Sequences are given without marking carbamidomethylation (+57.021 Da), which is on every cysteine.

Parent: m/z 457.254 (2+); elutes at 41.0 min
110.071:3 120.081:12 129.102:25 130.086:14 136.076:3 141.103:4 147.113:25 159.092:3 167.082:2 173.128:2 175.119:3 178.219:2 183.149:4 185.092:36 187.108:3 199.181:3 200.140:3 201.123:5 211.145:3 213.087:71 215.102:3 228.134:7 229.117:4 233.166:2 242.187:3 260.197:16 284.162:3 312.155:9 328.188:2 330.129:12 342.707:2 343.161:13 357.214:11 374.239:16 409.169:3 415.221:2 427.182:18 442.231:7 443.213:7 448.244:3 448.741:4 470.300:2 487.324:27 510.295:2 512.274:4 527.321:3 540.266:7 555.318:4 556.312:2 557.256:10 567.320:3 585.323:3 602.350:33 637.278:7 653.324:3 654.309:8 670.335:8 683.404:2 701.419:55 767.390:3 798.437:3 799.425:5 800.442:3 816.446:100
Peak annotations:
mz,ion
147.113,y1
260.197,y2
374.239,y3
487.324,y4
602.350,y5
701.419,y6
816.446,y7
213.087,b2
312.155,b3
427.182,b4
540.266,b5
654.309,b6
767.390,b7
129.102,y1-H2O
130.086,y1-NH3
242.187,y2-H2O
357.214,y3-NH3
470.300,y4-NH3
585.323,y5-NH3
683.404,y6-H2O
798.437,y7-H2O
799.425,y7-NH3
409.169,b4-H2O
637.278,b6-NH3
185.092,a2
284.162,a3
512.274,a5
448.244,precursor-H2O++
448.741,precursor-NH3++
187.108,internal DV-CO
200.140,internal LN-CO
201.123,internal DL-CO
215.102,internal DV
228.134,internal LN
229.117,internal DL
328.188,internal VDL
330.129,internal DVD
343.161,internal DLN
442.231,internal VDLN
443.213,internal DVDL
800.442,y7-NH3 iso1
Plausible peptides:
1. PDVDLNLK	0.99
Molecular formula: C40H68N10O14
Neutral mass: 912.493 Da
Specificity: one end was not made by the enzyme
Order not fixed by the main ion series: none

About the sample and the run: Conditions of this sample: run type: standard; material: synthetic tryptic peptide pool. Which instrument and fragmentation? Orbitrap Fusion ETD and HCD. The sample consists of synthetic peptides.